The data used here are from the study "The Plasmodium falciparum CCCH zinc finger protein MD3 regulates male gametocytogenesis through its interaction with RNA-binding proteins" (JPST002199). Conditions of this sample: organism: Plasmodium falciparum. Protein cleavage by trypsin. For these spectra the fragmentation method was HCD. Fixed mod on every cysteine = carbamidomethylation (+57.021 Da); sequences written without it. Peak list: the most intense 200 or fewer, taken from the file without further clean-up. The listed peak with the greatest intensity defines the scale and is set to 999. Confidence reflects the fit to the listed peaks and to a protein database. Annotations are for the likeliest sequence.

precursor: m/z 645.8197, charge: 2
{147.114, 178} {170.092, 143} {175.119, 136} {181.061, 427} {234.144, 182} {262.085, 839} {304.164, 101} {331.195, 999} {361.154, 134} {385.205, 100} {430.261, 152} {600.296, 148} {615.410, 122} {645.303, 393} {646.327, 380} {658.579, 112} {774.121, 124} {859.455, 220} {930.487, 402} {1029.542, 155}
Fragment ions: {"147.114": "y1 +K", "234.144": "y2 +S", "331.195": "y3 +P", "430.261": "y4 +V", "859.455": "y8", "930.487": "y9 +A", "1029.542": "y10 +V", "262.085": "b2 +NM[Oxidation]", "361.154": "b3 +V"}
Candidate sequences: {"NM[Oxidation]VASINDVPSK": "high, 99%"}
PTMs: oxidation on M2; Chemical formula: C53H91N15O20S; Matched intensity: 60%; Backbone bonds with an ion: 7 of 11; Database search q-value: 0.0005; Neutral mass: 1289.625 Da